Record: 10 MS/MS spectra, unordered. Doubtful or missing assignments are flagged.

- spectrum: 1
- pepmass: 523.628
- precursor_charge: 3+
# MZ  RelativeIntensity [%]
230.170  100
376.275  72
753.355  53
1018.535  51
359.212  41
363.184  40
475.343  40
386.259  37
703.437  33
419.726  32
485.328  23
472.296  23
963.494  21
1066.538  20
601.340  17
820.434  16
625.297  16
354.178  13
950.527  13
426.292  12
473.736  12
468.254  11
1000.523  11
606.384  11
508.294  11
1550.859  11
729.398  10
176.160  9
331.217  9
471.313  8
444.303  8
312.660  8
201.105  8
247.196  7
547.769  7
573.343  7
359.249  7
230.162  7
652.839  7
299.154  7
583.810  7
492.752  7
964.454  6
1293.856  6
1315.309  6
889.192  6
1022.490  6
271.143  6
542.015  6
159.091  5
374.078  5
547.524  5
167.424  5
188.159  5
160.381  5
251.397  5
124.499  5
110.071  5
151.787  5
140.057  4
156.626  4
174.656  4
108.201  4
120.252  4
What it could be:
1) (+229.16)-EIEQLPMVK(+229.16) with an aluminium ion in place of three protons (+23.958 Da) (unlocalised) 90%
Peaks accounted for: 230.170 is whole tag; 331.217 is a1; 359.212 is b1; 359.249 is y1-NH3; 376.275 is y1; 444.303 is a2; 472.296 is b2; 475.343 is y2; 606.384 is y3; 625.297 is b3; 703.437 is y4; 753.355 is b4; 963.494 is b6

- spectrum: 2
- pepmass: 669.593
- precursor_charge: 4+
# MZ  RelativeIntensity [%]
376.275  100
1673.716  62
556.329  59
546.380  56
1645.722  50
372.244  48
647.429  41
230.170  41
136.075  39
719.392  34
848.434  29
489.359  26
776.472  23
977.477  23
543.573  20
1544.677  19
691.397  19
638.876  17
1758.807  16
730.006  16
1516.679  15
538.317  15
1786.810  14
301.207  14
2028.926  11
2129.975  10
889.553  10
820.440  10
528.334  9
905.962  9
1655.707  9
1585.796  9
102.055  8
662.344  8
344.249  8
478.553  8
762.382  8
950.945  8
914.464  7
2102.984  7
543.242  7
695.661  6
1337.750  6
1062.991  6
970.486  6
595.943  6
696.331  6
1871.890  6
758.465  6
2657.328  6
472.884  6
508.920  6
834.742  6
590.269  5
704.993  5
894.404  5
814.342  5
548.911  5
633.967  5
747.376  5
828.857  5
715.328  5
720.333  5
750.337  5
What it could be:
1) (+229.16)-AAPSYEELSNSQELLETGIK(+229.16) plus a calcium ion in place of two protons (+37.947 Da), site not determined 90%
Peaks accounted for: 102.055 is Imm-E; 136.075 is Imm-Y; 230.170 is whole tag; 301.207 is b1; 344.249 is a2; 372.244 is b2; 376.275 is y1; 489.359 is y2; 528.334 is a4; 538.317 is b4-H2O; 546.380 is y3; 556.329 is b4; 647.429 is y4; 691.397 is a5; 719.392 is b5; 758.465 is y5-H2O; 776.472 is y5; 820.440 is a6; 848.434 is b6; 889.553 is y6; 914.464 is y14^2; 977.477 is b7; 1585.796 is y12; 1645.722 is a13; 1655.707 is b13-H2O; 1673.716 is b13; 1758.807 is a14; 1786.810 is b14; 2028.926 is b16; 2102.984 is y16-NH3; 2129.975 is b17

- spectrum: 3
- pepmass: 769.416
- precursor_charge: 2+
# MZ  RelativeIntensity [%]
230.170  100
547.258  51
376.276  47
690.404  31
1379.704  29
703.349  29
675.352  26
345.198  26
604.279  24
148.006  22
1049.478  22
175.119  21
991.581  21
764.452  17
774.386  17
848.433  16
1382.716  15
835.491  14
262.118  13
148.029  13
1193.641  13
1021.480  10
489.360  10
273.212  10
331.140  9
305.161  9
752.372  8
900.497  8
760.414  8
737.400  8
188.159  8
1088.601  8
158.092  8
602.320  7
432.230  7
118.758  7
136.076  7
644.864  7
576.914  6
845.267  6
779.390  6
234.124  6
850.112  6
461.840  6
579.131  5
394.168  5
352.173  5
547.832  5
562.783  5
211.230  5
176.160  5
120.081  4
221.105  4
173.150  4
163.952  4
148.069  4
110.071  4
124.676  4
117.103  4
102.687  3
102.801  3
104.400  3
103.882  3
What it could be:
1) (+229.16)-DSDGVAGW(+31.99)IK(+229.16) 90%
Peaks accounted for: 230.170 is whole tag; 345.198 is b1; 376.276 is y1; 432.230 is b2; 489.360 is y2; 547.258 is b3; 604.279 is b4; 675.352 is a5; 690.404 is y3-NH3; 703.349 is b5; 760.414 is precursor-H2O^2; 764.452 is y4; 774.386 is b6; 835.491 is y5; 991.581 is y7; 1021.480 is a8; 1049.478 is b8; 1088.601 is y8-H2O; 1193.641 is y9

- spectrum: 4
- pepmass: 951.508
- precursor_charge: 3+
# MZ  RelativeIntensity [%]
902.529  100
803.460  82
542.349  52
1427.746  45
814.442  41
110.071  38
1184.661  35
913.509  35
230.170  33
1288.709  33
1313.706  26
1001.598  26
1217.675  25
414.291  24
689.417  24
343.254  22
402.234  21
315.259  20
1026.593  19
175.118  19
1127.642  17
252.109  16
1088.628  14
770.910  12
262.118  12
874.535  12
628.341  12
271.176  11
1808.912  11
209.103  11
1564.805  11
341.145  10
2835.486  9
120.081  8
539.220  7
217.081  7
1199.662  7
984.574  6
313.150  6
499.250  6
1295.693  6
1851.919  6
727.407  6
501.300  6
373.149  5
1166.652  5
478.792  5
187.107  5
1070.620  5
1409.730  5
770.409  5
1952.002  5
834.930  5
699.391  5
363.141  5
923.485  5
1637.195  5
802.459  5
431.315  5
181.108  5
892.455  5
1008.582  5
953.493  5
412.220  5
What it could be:
1) (+229.16)-IAQFNVVSEAHNEGTIVSVS(-18.01)DGVIR 70%
2) (+229.16)-IAQFNVVSEAHNEGTIVSVSD(-18.01)GVIR 15%
Positional isomers that this scan does not fully resolve.
Peaks accounted for, assuming the first: 110.071 is Imm-H; 120.081 is Imm-F; 175.118 is y1; 181.108 is internal AH-CO; 187.107 is internal VS; 209.103 is internal AH; 217.081 is internal SE; 230.170 is whole tag; 252.109 is internal HN; 262.118 is internal FN; 271.176 is y2-NH3; 315.259 is a1; 341.145 is internal VS(-18.01)DG; 343.254 is b1; 414.291 is b2; 542.349 is b3; 628.341 is y6; 689.417 is b4; 727.407 is y7; 770.409 is b12^2; 803.460 is b5; 814.442 is y8; 834.930 is b13^2; 874.535 is a6; 902.529 is b6; 913.509 is y9; 984.574 is b7-NH3; 1001.598 is b7; 1008.582 is y10-H2O; 1026.593 is y10; 1070.620 is b8-H2O; 1088.628 is b8; 1127.642 is y11; 1166.652 is y12-H2O; 1184.661 is y12; 1199.662 is b9-H2O; 1217.675 is b9; 1288.709 is b10; 1295.693 is y13-H2O; 1313.706 is y13; 1409.730 is y14-H2O; 1427.746 is y14; 1564.805 is y15; 1808.912 is b15-H2O; 1851.919 is y18

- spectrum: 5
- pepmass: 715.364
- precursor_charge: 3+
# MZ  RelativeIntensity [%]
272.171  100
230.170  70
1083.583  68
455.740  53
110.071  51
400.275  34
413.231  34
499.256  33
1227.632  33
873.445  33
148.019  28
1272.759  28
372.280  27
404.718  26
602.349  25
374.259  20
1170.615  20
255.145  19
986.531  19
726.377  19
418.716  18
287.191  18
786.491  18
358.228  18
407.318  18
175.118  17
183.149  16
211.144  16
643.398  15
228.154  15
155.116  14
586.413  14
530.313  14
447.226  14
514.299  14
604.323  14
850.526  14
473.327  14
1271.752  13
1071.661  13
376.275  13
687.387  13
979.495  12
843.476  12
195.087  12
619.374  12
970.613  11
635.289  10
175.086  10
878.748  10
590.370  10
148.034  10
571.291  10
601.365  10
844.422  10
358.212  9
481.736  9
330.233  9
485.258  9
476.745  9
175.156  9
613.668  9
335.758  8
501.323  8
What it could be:
1) (+229.16)-GIW(+15.99)NHGSPLFM(+15.99)EIEPR 70%
Peaks accounted for: 110.071 is Imm-H; 175.118 is y1; 230.170 is whole tag; 255.145 is y2-NH3; 272.171 is y2; 287.191 is b1; 358.212 is internal PLF; 372.280 is a2; 400.275 is b2; 418.716 is b5-NH3^2; 447.226 is b6-NH3^2; 455.740 is b6^2; 499.256 is b7^2; 514.299 is y4; 602.349 is b3; 604.323 is b9^2; 726.377 is y6-CH4SO; 873.445 is y7-CH4SO; 979.495 is b7-H2O; 986.531 is y8-CH4SO; 1083.583 is y9-CH4SO; 1170.615 is y10-CH4SO; 1227.632 is y11-CH4SO

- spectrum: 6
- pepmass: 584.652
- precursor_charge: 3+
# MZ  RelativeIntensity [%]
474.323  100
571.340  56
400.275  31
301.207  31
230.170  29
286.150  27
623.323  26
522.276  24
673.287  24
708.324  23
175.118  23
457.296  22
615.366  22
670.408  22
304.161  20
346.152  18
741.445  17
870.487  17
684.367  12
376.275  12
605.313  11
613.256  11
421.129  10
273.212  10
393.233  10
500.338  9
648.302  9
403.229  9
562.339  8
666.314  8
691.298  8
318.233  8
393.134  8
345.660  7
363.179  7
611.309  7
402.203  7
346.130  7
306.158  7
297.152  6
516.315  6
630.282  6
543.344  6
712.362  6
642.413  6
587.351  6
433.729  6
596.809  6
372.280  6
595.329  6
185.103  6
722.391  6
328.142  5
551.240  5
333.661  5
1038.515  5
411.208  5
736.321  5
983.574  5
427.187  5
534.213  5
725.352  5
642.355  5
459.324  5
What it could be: no confident match

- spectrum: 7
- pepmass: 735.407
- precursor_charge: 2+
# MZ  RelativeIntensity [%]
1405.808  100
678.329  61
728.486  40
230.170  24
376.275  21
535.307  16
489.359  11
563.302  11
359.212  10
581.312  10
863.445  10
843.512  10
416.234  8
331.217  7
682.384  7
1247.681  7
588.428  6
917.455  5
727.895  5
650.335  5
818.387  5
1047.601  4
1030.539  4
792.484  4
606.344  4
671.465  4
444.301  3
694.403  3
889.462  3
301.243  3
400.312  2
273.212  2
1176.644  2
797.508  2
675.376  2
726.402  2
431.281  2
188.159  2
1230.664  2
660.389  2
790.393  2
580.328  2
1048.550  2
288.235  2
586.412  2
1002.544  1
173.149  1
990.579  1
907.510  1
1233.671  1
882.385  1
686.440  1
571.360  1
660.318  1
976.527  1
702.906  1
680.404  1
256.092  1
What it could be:
1) (+229.16)-EGFN(+0.98)GM(+15.99)VIK(+229.16) 99%
Peaks accounted for: 230.170 is whole tag; 331.217 is a1; 359.212 is b1; 376.275 is y1; 416.234 is b2; 489.359 is y2; 535.307 is a3; 563.302 is b3; 588.428 is y3; 650.335 is a4; 660.318 is b4-H2O; 671.465 is y4-CH4SO; 678.329 is b4; 726.402 is precursor-H2O^2; 728.486 is y5-CH4SO; 792.484 is y5; 818.387 is b6-CH4SO; 843.512 is y6-CH4SO; 882.385 is b6; 907.510 is y6; 917.455 is b7-CH4SO; 990.579 is y7-CH4SO; 1030.539 is b8-CH4SO; 1047.601 is y8-CH4SO

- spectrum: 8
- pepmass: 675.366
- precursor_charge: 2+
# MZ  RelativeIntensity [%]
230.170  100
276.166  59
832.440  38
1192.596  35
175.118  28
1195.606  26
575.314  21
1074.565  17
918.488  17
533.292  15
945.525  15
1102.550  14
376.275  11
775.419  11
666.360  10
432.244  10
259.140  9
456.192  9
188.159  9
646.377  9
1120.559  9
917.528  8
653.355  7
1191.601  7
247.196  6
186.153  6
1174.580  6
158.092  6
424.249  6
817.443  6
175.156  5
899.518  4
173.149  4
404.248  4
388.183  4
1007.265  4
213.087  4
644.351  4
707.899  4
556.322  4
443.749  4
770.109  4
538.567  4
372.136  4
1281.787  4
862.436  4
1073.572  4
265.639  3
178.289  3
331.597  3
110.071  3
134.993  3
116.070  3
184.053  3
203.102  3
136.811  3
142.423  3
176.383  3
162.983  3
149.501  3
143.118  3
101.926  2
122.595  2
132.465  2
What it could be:
1) (+229.16)-W(+15.99)TIEGIETR 90%
Peaks accounted for: 158.092 is y1-NH3; 175.118 is y1; 230.170 is whole tag; 259.140 is y2-NH3; 276.166 is y2; 388.183 is y3-NH3; 404.248 is a1; 432.244 is b1; 533.292 is b2; 575.314 is y5; 646.377 is b3; 666.360 is precursor-H2O^2; 775.419 is b4; 817.443 is y7; 832.440 is b5; 917.528 is a6; 918.488 is y8; 945.525 is b6; 1074.565 is b7

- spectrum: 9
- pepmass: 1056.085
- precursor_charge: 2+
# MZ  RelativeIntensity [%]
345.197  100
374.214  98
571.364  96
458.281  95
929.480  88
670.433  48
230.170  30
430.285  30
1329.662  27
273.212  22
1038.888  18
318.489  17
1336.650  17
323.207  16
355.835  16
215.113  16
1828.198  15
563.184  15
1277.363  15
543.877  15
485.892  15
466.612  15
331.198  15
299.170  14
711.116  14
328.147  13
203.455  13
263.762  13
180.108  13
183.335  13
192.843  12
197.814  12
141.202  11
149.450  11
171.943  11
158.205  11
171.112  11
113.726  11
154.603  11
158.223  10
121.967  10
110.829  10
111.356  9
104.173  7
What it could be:
1) (+229.16)-DLIVIGGGIN(+0.98)GAGIAADAAGR 70%
Peaks accounted for: 171.112 is internal IG; 215.113 is y2-NH3; 230.170 is whole tag; 299.170 is internal GAGI; 345.197 is b1; 374.214 is y4; 430.285 is a2; 458.281 is b2; 571.364 is b3; 670.433 is b4; 929.480 is y11

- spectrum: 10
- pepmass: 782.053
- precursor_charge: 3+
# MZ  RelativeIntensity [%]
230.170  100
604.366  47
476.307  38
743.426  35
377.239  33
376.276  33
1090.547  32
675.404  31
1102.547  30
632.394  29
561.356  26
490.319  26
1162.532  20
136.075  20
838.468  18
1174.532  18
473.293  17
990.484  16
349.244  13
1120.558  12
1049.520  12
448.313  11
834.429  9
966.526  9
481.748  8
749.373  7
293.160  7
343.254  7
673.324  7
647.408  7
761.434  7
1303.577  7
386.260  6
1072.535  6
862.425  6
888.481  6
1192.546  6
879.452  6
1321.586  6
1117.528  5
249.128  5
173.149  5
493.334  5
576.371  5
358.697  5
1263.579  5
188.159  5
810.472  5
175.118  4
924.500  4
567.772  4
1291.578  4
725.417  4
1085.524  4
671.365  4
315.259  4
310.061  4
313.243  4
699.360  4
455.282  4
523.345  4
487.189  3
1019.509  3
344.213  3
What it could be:
1) (+229.16)-FVQAYQSDEVYEAANK(+229.16) with an aluminium ion in place of three protons (+23.958 Da) (unlocalised) 90%
Peaks accounted for: 136.075 is Imm-Y; 230.170 is whole tag; 349.244 is a1; 376.276 is y1; 377.239 is b1; 448.313 is a2; 473.293 is y2-NH3; 476.307 is b2; 490.319 is y2; 561.356 is y3; 576.371 is a3; 604.366 is b3; 632.394 is y4; 647.408 is a4; 675.404 is b4; 743.426 is y5-H2O; 761.434 is y5; 810.472 is a5; 838.468 is b5; 924.500 is y6; 966.526 is b6; 1174.532 is b8-H2O; 1192.546 is b8; 1303.577 is b9-H2O; 1321.586 is b9

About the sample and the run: Digestion: trypsin. Analysis was carried out on Orbitrap Fusion Lumos.